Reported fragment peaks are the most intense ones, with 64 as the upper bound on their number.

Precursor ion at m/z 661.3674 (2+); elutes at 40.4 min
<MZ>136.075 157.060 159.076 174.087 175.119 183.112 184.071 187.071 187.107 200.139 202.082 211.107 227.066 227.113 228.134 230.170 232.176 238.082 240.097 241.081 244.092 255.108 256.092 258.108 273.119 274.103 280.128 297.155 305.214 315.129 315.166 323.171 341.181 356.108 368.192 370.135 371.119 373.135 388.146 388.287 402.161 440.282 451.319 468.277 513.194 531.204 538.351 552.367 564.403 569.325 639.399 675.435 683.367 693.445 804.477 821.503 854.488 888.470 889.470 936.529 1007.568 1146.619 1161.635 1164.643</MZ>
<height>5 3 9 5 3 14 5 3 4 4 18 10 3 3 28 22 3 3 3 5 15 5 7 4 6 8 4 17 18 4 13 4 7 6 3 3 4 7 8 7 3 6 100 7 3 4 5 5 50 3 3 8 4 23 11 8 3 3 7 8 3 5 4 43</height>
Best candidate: INSADQEIK(+304.21)
ID confidence: 99%
Alternative assignments: none close
Modifications: a TMTpro tag on K9
Chemical formula: C50[13C]7H97N13[15N]2O20
Theoretical neutral mass: 1320.7210 Da
Precursor mass error: -0.6 ppm
Backbone bonds with an ion: 7 of 8
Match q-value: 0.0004
Species: Mus musculus
Observed mass: 1320.720 Da
Order not fixed by the main ion series: I1-N2
Marked peaks: [(451.32, "y1"), (564.40, "y2"), (228.13, "b2"), (693.45, "y3"), (202.08, "int. NS"), (305.21, "whole tag"), (297.16, "b3-H2O"), (244.09, "int. DQ"), (315.17, "b3"), (804.48, "y4-NH3"), (211.11, "b2-NH3"), (159.08, "int. SA"), (936.53, "y5"), (274.10, "int. SAD"), (821.50, "y4"), (388.15, "int. NSAD"), (675.44, "y3-H2O"), (256.09, "int. SAD-H2O"), (373.14, "int. DQE"), (273.12, "int. NSA"), (184.07, "int. NS-H2O"), (174.09, "int. NS-CO"), (255.11, "int. NSA-H2O"), (258.11, "int. QE"), (200.14, "a2"), (315.13, "int. ADQ"), (187.07, "int. AD"), (368.19, "b4-H2O"), (240.10, "int. QE-H2O"), (402.16, "int. SADQ"), (1007.57, "y6")]

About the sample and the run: Material from Mus musculus was analysed. Experimental condition: material: chondrocytes; extract: total protein (unenriched); fraction: 10. Digested with trypsin. These spectra were measured on Orbitrap Fusion Lumos.